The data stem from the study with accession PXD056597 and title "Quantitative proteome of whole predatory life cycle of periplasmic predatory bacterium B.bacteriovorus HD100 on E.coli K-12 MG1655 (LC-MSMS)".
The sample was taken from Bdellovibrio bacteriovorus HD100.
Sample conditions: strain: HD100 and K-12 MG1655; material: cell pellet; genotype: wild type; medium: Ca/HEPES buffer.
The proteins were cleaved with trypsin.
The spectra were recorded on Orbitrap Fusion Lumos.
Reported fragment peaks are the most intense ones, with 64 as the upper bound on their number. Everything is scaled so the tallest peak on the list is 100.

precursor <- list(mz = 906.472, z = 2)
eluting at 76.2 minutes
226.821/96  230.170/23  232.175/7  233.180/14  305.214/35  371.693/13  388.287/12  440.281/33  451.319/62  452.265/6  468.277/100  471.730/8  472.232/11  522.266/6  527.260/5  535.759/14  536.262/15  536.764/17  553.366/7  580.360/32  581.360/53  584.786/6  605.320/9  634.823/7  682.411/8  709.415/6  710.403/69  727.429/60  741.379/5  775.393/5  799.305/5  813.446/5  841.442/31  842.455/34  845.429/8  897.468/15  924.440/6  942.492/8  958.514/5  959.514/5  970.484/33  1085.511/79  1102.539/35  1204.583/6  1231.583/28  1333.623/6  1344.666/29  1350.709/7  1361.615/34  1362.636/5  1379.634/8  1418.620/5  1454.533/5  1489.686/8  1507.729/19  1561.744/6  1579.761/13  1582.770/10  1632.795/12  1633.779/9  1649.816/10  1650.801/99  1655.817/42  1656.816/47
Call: (tmtpro)-YLEMEDFEK(tmtpro)
Probability: 0.99
Modifications: a TMTpro tag on the N-terminus and a TMTpro tag on K9; Bonds covered: 8 of 8; From protein: ATP-dependent zinc metalloprotease FtsH 1 (ftsH1, Q6MLS7); Position in protein: 390-398; Observed mass: 1810.929 Da; Order taken from the database: none
Fragment ions:
305.214	intact tag
440.281	a1
451.319	y1
468.277	b1
553.366	a2
580.360	y2
581.360	b2
682.411	a3
709.415	y3-18
710.403	b3
727.429	y3
813.446	a4
841.442	b4
842.455	y4
897.468	precursor-18^2
942.492	a5
970.484	b5
1085.511	b6
1102.539	y6
1231.583	y7
1333.623	a8
1344.666	y8
1361.615	b8